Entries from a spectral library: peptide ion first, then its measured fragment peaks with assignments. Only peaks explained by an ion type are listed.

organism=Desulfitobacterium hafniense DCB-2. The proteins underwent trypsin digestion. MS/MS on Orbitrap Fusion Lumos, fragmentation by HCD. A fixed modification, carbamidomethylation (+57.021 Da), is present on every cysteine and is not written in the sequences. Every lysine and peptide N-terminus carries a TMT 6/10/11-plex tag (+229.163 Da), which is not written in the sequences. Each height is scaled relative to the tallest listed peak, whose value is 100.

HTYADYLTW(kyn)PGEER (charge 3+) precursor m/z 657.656
mz=817.408 int=100 b5
mz=587.281 int=100 y5
mz=136.076 int=75 immonium Y
mz=409.208 int=55 b5++
mz=230.171 int=51 cleaved tag
mz=878.403 int=42 y7
mz=175.120 int=30 y1
mz=980.472 int=30 b6
mz=367.231 int=25 b1
mz=304.163 int=23 y2
mz=468.279 int=22 b2
mz=110.072 int=21 immonium H
mz=760.328 int=19 y6-NH3
mz=570.254 int=14 y5-NH3
mz=777.355 int=13 y6
mz=631.342 int=12 b3
mz=702.380 int=11 b4
mz=316.175 int=10 b3++
mz=952.476 int=9 a6
mz=991.488 int=9 y8
mz=284.125 int=8 int PGE
Confidence in the match: 90%